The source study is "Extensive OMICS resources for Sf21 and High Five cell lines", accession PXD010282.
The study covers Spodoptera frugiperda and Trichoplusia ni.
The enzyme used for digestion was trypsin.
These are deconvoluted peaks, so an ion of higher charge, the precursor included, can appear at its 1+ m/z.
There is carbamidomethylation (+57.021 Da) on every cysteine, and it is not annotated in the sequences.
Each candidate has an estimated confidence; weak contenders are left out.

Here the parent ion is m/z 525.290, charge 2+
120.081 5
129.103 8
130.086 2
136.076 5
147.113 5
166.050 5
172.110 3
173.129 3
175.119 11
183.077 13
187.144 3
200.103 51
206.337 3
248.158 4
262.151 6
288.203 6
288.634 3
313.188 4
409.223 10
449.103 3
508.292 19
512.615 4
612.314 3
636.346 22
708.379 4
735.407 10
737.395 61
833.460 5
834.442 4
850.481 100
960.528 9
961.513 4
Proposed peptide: AQLTQVFSR - almost certain
Modifications: none | Calculated mass: 1048.5665 Da | Bonds covered: 7 of 8 | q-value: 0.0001 | Order not shown by the fragments: A1-Q2
Assigned peaks:
mz,ion
850.481,y7
737.395,y6
200.103,b2
636.346,y5
508.292,y4
183.077,b2-NH3
175.119,y1
409.223,y3
960.528,y8-H2O
262.151,y2
120.081,F immonium
833.460,y7-NH3
313.188,b3
961.513,y8-NH3
172.110,a2